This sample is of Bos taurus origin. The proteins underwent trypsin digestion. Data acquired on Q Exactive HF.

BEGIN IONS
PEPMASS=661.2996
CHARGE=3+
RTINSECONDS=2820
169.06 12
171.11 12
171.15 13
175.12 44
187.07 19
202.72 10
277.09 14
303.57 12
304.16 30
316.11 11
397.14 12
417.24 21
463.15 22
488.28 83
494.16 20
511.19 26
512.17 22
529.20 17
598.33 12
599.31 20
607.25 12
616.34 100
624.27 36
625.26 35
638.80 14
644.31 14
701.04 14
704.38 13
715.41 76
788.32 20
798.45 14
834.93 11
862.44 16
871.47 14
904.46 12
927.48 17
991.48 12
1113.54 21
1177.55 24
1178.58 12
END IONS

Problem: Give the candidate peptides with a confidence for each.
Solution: EGGGNNLYGEEM(+15.99)VQALER
Posterior probability: 0.99
Next best: none found

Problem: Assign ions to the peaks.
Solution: 169.06 [b2-18], 175.12 [y1], 187.07 [b2], 277.09 [int. EM(+15.99)], 304.16 [y2], 316.11 [int. GEE], 397.14 [b5-18], 417.24 [y3], 463.15 [int. GEEM(+15.99)], 488.28 [y4], 511.19 [b6-18], 512.17 [b6-17], 529.20 [b6], 598.33 [y5-18], 599.31 [y5-17], 616.34 [y5], 624.27 [b7-18], 625.26 [b7-17], 715.41 [y6], 788.32 [b8-17], 798.45 [y7-64], 862.44 [y7], 991.48 [y8], 1177.55 [y10]

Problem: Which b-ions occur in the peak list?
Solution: b2 and b6.

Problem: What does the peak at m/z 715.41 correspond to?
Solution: m/z 715.41 is labelled y6, which refers to the last 6 residues (VQALER), charge 1+.

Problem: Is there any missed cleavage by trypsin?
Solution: None present.